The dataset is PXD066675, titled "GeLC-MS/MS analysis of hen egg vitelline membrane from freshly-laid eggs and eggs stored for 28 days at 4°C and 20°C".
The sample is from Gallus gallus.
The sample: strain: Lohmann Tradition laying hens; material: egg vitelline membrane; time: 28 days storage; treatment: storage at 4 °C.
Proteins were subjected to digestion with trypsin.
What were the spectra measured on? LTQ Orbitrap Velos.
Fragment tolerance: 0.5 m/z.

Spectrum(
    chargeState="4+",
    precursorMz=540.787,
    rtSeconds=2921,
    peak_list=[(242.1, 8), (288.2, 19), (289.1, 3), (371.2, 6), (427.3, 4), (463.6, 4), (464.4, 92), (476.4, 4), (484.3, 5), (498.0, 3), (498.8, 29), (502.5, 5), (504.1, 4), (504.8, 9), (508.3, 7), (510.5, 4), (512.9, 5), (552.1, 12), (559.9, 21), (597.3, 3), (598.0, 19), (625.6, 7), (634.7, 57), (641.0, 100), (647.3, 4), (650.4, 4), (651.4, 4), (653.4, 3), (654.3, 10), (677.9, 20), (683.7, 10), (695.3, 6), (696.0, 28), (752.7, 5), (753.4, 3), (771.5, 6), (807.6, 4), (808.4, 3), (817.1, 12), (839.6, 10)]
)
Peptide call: IQEIATDPGAEKNYKVDLR 90%
Mods: none | Chemical formula: C94H154N26O32 | Calculated monoisotopic mass: 2159.1222 Da | Bond coverage: 6 of 18 | Observed mass: 2159.119 Da | Residues the ladder does not order: I1-Q2, A5-D7, P8-A10, E11-D17, L18-R19
Peak assignments:
ion	m/z
b2	242.1
y2	288.2
b3	371.2
y12³⁺	464.4
b10²⁺	498.8
y15³⁺	559.9
b7	771.5